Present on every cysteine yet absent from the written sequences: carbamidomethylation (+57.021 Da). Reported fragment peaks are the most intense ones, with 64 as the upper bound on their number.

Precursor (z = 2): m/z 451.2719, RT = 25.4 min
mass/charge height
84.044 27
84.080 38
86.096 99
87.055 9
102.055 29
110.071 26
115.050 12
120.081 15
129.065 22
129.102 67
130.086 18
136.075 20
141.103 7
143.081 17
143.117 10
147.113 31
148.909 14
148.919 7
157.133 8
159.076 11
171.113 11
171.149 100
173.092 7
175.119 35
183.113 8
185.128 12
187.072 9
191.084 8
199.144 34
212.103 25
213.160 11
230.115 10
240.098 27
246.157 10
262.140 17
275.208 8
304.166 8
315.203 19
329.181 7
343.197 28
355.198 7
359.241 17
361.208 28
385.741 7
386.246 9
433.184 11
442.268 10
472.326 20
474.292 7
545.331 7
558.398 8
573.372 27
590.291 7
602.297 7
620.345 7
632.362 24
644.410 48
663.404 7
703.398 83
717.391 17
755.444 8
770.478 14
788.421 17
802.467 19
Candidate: VVASAIVDK
Chance of being right: 99%
Modified residues: none; Monoisotopic mass: 900.5280 Da; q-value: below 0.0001; Protein's organism: Toxoplasma gondii; Measured neutral mass: 900.529 Da; Order taken from the database: none
Assigned peaks:
mz,ion
147.113,y_1
262.140,y_2
361.208,y_3
474.292,y_4
545.331,y_5
632.362,y_6
703.398,y_7
802.467,y_8
199.144,b_2
129.102,y_1-H2O
130.086,y_1-NH3
343.197,y_3-H2O
171.149,a_2
442.268,precursor-H2O(2+)
212.103,ASA-H2O internal
230.115,ASA internal
329.181,VASA internal
84.080,imm K-NH3
86.096,imm L/I

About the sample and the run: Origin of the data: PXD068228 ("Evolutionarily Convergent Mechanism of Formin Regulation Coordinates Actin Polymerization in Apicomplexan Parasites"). Biological source: Toxoplasma gondii ME49. The study asks how formin 1 (FRM1) in Toxoplasma gondii is positioned at the parasite apex and regulated during the switch from intracellular replication to motility. Proteins bound to beads, likely co-purifying with FRM1, were identified by mass spectrometry; this revealed a complex with a protein methyltransferase. The sample: strain: ME49; extract: in-gel tryptic digest. Digestion: trypsin. Tandem mass spectra were obtained on Orbitrap Eclipse.